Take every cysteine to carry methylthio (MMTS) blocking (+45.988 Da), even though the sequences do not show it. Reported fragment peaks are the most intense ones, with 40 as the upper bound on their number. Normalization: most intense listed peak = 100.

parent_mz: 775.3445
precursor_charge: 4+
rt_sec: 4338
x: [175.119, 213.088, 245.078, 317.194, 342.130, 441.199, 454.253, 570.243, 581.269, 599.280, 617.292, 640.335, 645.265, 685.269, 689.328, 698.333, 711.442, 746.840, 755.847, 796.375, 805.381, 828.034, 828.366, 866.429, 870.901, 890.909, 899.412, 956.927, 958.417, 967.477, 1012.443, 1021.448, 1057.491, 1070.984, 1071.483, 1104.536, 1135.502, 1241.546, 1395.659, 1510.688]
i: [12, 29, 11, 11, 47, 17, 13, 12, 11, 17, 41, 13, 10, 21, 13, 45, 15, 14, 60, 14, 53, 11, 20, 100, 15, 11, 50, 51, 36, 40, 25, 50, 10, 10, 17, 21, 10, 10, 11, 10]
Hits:
- VGSSSAQPDEVEDGMVDGSFHTPEWHAAR (almost certain)
Formula: C131H192N38O48S | Calculated mass: 3097.3472 Da | Mass error: +0.5 ppm | Matched intensity: 95% | Cleavages seen: 17 of 28 | Observed mass: 3097.349 Da
Peaks accounted for: 175.119 (y1), 317.194 (y3), 454.253 (y4), 640.335 (y5), 866.429 (y7), 967.477 (y8), 1104.536 (y9), 1395.659 (y12), 698.333 (y12^2), 1510.688 (y13), 755.847 (y13^2), 805.381 (y14^2), 870.901 (y15^2), 899.412 (y16^2), 956.927 (y17^2), 1021.448 (y18^2), 1070.984 (y19^2), 1135.502 (y20^2), 1241.546 (y22^2), 828.034 (y22^3), 617.292 (b7), 958.417 (b10), 1057.491 (b11), 689.328 (y12-H2O^2), 746.840 (y13-H2O^2), 796.375 (y14-H2O^2), 1012.443 (y18-H2O^2), 599.280 (b7-H2O), 213.088 (int. PD), 245.078 (int. DE), 342.130 (int. PDE), 441.199 (int. PDEV), 570.243 (int. PDEVE), 685.269 (int. PDEVED), 828.366 (y22^3 isotope), 1071.483 (y19^2 isotope)

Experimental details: Organism: Arabidopsis thaliana. The study tests whether the nine ATG8 isoforms of Arabidopsis thaliana have specialised functions, using a nonuple atg8 mutant complemented with single isoforms. Proximity labelling proteomics (TurboID fused to ATG8A or ATG8H, with TurboID alone as control) in seedlings under nitrogen starvation or control medium identifies isoform-specific interactors. Sample conditions: strain: Col-0; material: seedlings, 7-day-old; extract: streptavidin pull-down of biotinylated proteins, on-bead trypsin digest. Protease: trypsin. Setup: Orbitrap Exploris 480, HCD.